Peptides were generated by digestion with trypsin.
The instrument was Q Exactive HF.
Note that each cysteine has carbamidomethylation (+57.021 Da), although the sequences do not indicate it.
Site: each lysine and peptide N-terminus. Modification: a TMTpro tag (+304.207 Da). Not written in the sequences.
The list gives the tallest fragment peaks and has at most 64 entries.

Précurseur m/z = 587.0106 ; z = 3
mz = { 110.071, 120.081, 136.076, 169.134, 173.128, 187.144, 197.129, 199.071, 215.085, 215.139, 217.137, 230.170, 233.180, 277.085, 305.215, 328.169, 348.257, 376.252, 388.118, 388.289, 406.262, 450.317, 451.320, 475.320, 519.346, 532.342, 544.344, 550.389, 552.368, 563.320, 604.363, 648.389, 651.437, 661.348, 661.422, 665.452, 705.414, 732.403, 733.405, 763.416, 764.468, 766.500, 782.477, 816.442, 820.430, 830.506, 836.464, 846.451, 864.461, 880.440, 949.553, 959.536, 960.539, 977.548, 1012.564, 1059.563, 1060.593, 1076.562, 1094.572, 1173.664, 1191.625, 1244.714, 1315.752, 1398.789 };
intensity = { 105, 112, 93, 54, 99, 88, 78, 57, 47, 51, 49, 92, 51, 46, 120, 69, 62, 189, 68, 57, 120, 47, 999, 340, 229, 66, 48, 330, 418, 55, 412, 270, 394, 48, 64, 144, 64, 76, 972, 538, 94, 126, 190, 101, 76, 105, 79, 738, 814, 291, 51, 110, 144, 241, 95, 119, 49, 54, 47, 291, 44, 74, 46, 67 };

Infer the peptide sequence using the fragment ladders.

For the precursor at m/z 587.0106 in charge state 3+, the neutral mass is 1758.010 Da.

The y series is read from the C-terminus and starts from water plus a proton (19.018):
y1 451.320: +432.302 = K(+304.21)
y2 552.368: +101.048 = T
y3 665.452: +113.084 = L/I
y4 766.500: +101.048 = T
From the final y ion to the whole peptide (MH+): 992.52 = a gap of unknown composition

From a start of one proton (1.007), the b ions read from the N-terminal end:
b1 376.252: +375.245 = A with the terminal +304.21
b2 475.320: +99.068 = V
b3 604.363: +129.043 = E
b4 733.405: +129.042 = E
b5 880.440: +147.035 = M(+15.99)
b7 1094.572: +214.132 = a gap that fits L/I + T (order open)
From the final b ion to the full peptide (MH+, water subtracted): 646.43 = a gap of unknown composition

The complement of y 766.500 lies 113.08 from b 880.440: L/I

The match is the peptide AVEEM[+15.9949]ITITK. Its calculated mass is 1758.009 Da. The steps do not tell L from I, so the letters chosen there are not shown by the ladders.

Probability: 0.99
Peak labels: y_1 = 451.320, y_2 = 552.368, y_3 = 665.452, y_4 = 766.500, b_1 = 376.252, b_2 = 475.320, b_3 = 604.363, b_4 = 733.405, b_5 = 880.440, b_7 = 1094.572, b_5-CH4SO = 816.442, b_7-H2O = 1076.562, b_9-CH4SO = 1244.714, a_1 = 348.257, a_4 = 705.414, intact tag = 305.215
Probable second peptide in the scan: TIEDTLMTVK (3+, m/z 587.01): b_2 = 519.346, y_2 = 550.389, b_3 = 648.389, y_3 = 651.437, b_4 = 763.416, y_4 = 782.477, b_5 = 864.461, b_6 = 977.548